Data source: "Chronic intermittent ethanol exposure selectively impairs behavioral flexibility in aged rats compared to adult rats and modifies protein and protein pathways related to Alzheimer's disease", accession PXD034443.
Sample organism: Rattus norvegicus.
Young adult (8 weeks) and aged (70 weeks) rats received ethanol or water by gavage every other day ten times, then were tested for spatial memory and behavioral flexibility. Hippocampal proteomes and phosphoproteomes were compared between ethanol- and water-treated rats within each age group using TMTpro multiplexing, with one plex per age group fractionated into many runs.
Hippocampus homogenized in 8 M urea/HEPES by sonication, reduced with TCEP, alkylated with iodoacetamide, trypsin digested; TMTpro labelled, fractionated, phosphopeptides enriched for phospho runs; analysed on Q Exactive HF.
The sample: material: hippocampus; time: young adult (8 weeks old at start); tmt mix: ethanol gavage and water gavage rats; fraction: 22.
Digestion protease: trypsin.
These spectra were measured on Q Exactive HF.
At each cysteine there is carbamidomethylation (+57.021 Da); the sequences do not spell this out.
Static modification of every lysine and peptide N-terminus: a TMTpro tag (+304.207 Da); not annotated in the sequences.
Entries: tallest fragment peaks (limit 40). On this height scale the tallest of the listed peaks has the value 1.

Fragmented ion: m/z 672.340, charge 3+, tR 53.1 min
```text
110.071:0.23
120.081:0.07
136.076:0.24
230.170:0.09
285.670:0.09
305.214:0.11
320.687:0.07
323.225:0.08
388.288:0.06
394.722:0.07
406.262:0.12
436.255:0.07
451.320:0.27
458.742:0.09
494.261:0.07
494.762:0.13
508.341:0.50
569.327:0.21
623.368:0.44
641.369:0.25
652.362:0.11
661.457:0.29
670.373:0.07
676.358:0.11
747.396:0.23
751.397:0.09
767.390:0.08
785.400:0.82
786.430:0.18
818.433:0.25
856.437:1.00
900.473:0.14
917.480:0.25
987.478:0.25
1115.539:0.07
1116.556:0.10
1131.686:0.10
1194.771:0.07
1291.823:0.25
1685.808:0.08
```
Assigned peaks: [(856.44, "b5"), (785.40, "b4"), (508.34, "y2"), (623.37, "y3"), (451.32, "y1"), (987.48, "b6"), (136.08, "imm Y"), (569.33, "b2"), (786.43, "y4"), (900.47, "y5"), (406.26, "b1"), (652.36, "b3-18"), (305.21, "whole tag"), (767.39, "b4-18"), (670.37, "b3"), (1115.54, "b7")]
Best candidate: TYTDAMQNYN(deam)GK [0.99]
Modified residues: deamidation on N10 | Chemical formula: C75[13C]14H137N17[15N]4O29S | Calculated monoisotopic mass: 2013.9963 Da | Bonds covered: 11 of 11 | Source protein: Tetraspanin (Tspan7, A0A9K3Y7X8) | Order not fixed by the main ion series: none